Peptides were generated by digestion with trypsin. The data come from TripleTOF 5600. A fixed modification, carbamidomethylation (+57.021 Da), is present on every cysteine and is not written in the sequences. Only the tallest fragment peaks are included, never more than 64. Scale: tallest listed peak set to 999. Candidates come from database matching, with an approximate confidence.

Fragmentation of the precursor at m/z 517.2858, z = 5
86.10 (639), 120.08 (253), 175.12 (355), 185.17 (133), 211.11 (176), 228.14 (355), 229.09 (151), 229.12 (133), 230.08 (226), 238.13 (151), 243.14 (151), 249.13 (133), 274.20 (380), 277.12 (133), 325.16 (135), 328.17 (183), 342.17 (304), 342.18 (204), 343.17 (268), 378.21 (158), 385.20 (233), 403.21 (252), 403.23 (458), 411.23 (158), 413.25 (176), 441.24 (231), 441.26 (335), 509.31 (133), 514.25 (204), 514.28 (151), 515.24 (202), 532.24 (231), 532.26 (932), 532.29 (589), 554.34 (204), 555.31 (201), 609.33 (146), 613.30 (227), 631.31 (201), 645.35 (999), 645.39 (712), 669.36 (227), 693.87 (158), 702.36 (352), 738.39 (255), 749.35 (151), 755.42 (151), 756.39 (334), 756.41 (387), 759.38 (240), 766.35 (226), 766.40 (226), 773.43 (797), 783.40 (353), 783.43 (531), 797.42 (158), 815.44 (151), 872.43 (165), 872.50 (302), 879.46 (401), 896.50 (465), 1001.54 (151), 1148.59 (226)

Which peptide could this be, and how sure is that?
INNVIDNLIVAPGTFEVQIEEVR
Conf.: 99%
Not ruled out: none

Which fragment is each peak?
immonium L/I: 86.10
immonium F: 120.08
y1: 175.12
b2-NH3: 211.11
b2: 228.14
internal NN: 229.09
internal DN: 230.08
internal IE: 243.14
internal TF: 249.13
internal FE: 277.12
b3-NH3: 325.16
b3: 342.17
y6-H2O^2: 378.21
y3: 403.23
b4: 441.26
y4-H2O: 514.25
y4-NH3: 515.24
y4: 532.29
b5: 554.34
internal PGTFEV: 631.31
y5: 645.35
b6: 669.36
y12-NH3^2: 693.87
y12^2: 702.36
y6-H2O: 755.42
y6-NH3: 756.39
y6: 773.43
b7: 783.40
y7: 872.50
b8-NH3: 879.46
b8: 896.50
y8: 1001.54
y9: 1148.59

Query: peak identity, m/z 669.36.
The peak at m/z 669.36 comes from b6, that is, the first 6 residues (INNVID), charge 1+.